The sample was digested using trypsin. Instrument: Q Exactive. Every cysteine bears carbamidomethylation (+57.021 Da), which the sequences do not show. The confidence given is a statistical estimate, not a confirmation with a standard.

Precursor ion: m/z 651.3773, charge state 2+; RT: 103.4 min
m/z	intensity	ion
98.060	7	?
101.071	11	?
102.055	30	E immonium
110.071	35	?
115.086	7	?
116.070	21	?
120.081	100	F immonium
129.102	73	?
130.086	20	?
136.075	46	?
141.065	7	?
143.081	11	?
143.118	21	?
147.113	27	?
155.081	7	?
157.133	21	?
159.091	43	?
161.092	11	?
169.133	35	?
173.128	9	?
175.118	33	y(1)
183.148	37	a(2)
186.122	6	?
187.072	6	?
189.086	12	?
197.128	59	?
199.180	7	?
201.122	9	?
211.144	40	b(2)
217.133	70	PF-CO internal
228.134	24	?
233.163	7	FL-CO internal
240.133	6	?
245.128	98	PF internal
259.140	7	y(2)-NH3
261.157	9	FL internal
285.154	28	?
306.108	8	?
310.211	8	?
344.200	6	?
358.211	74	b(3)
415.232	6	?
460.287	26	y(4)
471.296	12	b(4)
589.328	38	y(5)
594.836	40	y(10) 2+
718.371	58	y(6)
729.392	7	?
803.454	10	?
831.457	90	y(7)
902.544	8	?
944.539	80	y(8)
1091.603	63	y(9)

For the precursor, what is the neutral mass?
The neutral mass is 1300.740 Da, from (m/z − 1.00728) × 2.

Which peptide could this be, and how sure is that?
IPFLLEEALTR, 99%

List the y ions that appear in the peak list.
y1, y4, y5, y6, y7, y8, y9 and y10.